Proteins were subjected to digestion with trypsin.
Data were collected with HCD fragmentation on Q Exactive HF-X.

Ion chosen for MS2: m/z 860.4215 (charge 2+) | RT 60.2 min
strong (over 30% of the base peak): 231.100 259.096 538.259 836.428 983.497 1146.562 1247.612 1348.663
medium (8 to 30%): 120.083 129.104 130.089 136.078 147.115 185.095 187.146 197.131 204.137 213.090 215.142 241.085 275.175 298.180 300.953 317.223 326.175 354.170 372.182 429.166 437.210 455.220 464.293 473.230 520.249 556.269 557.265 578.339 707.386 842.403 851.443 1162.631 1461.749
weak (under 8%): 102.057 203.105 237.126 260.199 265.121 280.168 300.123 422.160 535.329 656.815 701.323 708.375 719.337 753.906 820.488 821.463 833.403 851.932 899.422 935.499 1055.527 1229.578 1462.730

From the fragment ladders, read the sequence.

The neutral mass of the precursor (m/z 860.4215, 2+) is 1718.828 Da.

y series, C-terminal end first, starting from the mass of water plus a proton (19.018):
y1 147.115: +128.097 = K
y2 260.199: +113.084 = L/I
y3 317.223: +57.024 = G
y4 464.293: +147.070 = F
y5 578.339: +114.046 = N
y6 707.386: +129.047 = E
y7 836.428: +129.042 = E
y8 983.497: +147.069 = F
y9 1146.562: +163.065 = Y
y10 1247.612: +101.050 = T
y11 1348.663: +101.051 = T
y12 1461.749: +113.086 = L/I
Mass difference, last y ion to MH+: 258.09 = tentatively E + E

b series read N-terminus first; origin at a proton (1.007):
b2 259.096: +258.089 = tentatively E + E
b3 372.182: +113.086 = L/I
b4 473.230: +101.048 = T

Reading, N- to C-terminus: [258.089 Da]LTTYFEENFGLK (unresolved stretches are given as masses). Any L could be I.

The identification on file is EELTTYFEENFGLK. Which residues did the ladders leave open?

258.089: EE, 258.085 by calculation
Its calculated mass is 1718.804 Da, and the precursor gives 1718.828.

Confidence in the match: 0.99
Assignments:
ion	m/z
a1	102.057
F immonium	120.083
y1-H2O	129.104
y1-NH3	130.089
Y immonium	136.078
y1	147.115
internal TT-H2O	185.095
internal LT-CO	187.146
internal LT-H2O	197.131
internal TT	203.105
internal LT	215.142
a2	231.100
internal TY-CO	237.126
b2-H2O	241.085
b2	259.096
y2	260.199
internal TY	265.121
y3	317.223
b3-H2O	354.170
b3	372.182
b4-H2O	455.220
y4	464.293
b4	473.230
b5-H2O	556.269
y5	578.339
y6	707.386
b6-H2O	719.337
y7	836.428
y8	983.497
y9	1146.562
y10	1247.612
y11	1348.663
y12	1461.749